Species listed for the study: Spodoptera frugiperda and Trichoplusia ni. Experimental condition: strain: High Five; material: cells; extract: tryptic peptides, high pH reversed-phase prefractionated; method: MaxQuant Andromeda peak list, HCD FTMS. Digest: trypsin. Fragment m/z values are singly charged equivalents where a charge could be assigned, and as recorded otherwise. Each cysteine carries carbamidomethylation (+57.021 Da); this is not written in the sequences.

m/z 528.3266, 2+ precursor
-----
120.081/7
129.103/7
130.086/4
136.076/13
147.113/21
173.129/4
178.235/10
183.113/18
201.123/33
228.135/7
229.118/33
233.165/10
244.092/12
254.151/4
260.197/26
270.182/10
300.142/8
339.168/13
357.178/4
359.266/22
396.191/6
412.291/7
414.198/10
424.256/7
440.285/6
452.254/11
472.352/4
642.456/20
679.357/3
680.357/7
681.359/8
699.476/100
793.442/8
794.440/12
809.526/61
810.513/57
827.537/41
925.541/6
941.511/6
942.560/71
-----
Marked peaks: 147.113 (y1) | 260.197 (y2) | 359.266 (y3) | 472.352 (y4) | 642.456 (y6) | 699.476 (y7) | 827.537 (y8) | 942.560 (y9) | 229.118 (b2) | 357.178 (b3) | 414.198 (b4) | 129.103 (y1-H2O) | 130.086 (y1-NH3) | 810.513 (y8-NH3) | 925.541 (y9-NH3) | 339.168 (b3-H2O) | 396.191 (b4-H2O) | 680.357 (b7-NH3) | 201.123 (a2) | 228.135 (internal GIG) | 244.092 (internal DQ) | 270.182 (internal GLV)
Matches:
1. LDQGIGLVLK (prob. 0.99)
Formula: C48H86N12O14
Calculated monoisotopic mass: 1054.6386 Da
Explained intensity: 72%
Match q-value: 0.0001
From protein: N-sulphoglucosamine sulphohydrolase isoform X1 (LOC113508096, A0A7E5X133)
Residues: 255-264
Protein's organism: Trichoplusia ni
Observed mass: 1054.639 Da